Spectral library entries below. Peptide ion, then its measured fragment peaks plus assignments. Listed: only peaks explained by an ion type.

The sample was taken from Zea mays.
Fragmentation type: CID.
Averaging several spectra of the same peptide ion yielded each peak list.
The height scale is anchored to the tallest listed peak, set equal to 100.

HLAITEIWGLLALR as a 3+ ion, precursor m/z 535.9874
223.155	5	a2
244.102	5	internal WG
288.201	30	y2
304.169	4	b3-H2O
342.207	6	y3-NH3
359.233	7	y3
406.240	15	y7-NH3²⁺
414.751	7	y7²⁺
415.208	5	internal AITE
435.267	39	b4
455.297	8	y4-NH3
472.317	38	y4
518.308	26	b5-H2O
585.405	24	y5
637.358	4	a6
642.420	100	y6
647.342	13	b6-H2O
665.356	79	b6
750.436	5	a7
760.435	13	b7-H2O
778.423	48	b7
828.501	47	y7
941.579	6	y8
1021.528	6	b9
Assignment confidence: firm

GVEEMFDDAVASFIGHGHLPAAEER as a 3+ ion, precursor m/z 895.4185
259.087	15	internal EE
286.134	17	b3
387.181	12	a4
390.127	11	internal EEM
415.176	43	b4
518.221	15	a5
528.205	7	b5-H2O
546.216	39	b5
587.283	9	y11²⁺
643.825	7	y12²⁺
665.286	9	a6
672.323	29	y6
693.281	27	b6
717.357	9	y13²⁺
760.873	21	y14²⁺
785.405	8	y7
796.392	47	y15²⁺
800.363	8	y22³⁺
808.308	12	b7
843.379	26	y23³⁺
845.925	27	y16²⁺
881.444	24	y17²⁺
889.404	12	parent-H2O³⁺
922.463	4	y8
923.336	10	b8
938.957	29	y18²⁺
979.483	8	y9
994.369	11	b9
996.469	69	y19²⁺
1006.952	5	b19²⁺
1061.498	5	y20-NH3²⁺
1070.002	100	y20²⁺
1093.436	8	b10
1135.524	43	y21²⁺
1164.475	4	b11
1173.564	8	y11
1191.537	7	y22-NH3²⁺
1200.044	25	y22²⁺
1264.565	14	y23²⁺
Assignment confidence: firm

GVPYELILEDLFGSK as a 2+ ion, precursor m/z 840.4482
291.160	4	y3
390.159	15	internal PYE
438.228	5	y4
503.243	16	internal PYEL
546.249	9	b5
547.245	3	b5 13C
551.313	4	y5
616.325	15	internal PYELI
632.340	2	y11²⁺
659.329	8	b6
666.336	10	y6
729.409	7	internal PYELIL
744.419	3	a7
753.389	6	y13-H2O²⁺
762.391	100	y13²⁺
772.414	6	b7
795.375	21	y7
885.495	3	b8
908.461	33	y8
1021.542	19	y9
1134.630	9	y10
1135.617	6	y10 13C
1263.675	7	y11
1264.668	7	y11 13C
1426.727	3	y12
Assignment confidence: firm